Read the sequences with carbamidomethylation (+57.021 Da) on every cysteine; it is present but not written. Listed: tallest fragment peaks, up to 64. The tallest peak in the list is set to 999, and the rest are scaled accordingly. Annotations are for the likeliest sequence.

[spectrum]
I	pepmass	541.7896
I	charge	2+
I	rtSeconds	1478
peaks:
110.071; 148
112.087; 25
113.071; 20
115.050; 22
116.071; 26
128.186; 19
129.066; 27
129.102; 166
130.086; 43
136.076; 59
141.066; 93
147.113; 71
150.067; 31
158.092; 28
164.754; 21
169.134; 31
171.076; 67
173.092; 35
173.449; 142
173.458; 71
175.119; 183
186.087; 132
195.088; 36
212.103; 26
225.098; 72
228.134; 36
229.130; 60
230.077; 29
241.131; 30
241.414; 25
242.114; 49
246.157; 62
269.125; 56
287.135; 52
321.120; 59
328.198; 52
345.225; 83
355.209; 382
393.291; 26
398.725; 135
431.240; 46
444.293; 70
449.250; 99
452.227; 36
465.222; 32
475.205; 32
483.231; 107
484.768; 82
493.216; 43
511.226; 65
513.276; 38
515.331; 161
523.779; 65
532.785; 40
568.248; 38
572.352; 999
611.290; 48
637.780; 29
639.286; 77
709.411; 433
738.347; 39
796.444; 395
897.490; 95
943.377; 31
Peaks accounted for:
- 175.119: y1+
- 246.157: y2+
- 345.225: y3+
- 444.293: y4+
- 515.331: y5+
- 572.352: y6+
- 709.411: y7+
- 355.209: y7++
- 796.444: y8+
- 398.725: y8++
- 897.490: y9+
- 449.250: y9++
- 484.768: y10++
- 513.276: y11++
- 115.050: b2+
- 186.087: b3+
- 287.135: b4+
- 511.226: b6+
- 568.248: b7+
- 639.286: b8+
- 738.347: b9+
- 229.130: y2-NH3+
- 328.198: y3-NH3+
- 269.125: b4-H2O+
- 493.216: b6-H2O+
- 158.092: a3+
- 483.231: a6+
- 611.290: a8+
- 532.785: precursor-H2O++
- 129.066: GA internal
- 173.092: AT internal
- 195.088: HG internal
- 225.098: SH internal
- 228.134: GAV internal
- 110.071: Imm-H
- 112.087: Imm-R-NH3
Sequence: GGATSHGAVVAR
Estimated confidence: very high
Elemental formula: C44H75N17O15; Precursor error: +1.7 ppm; Matched intensity: 76%; Bonds covered: 11 of 11; Protein match: Pyruvate, phosphate dikinase (ppdK, D5RDT8); Neutral mass: 1081.565 Da; Order not shown by the fragments: none

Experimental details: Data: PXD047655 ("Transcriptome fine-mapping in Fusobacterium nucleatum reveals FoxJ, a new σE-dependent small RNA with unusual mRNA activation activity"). The sample is from Fusobacterium nucleatum subsp. nucleatum ATCC 23726. Experimental condition: strain: ATCC 23726; material: cells; genome: NZ_CP028109.1. The digesting enzyme was trypsin. The fragmentation method was HCD, and the measurements were made on Orbitrap Fusion.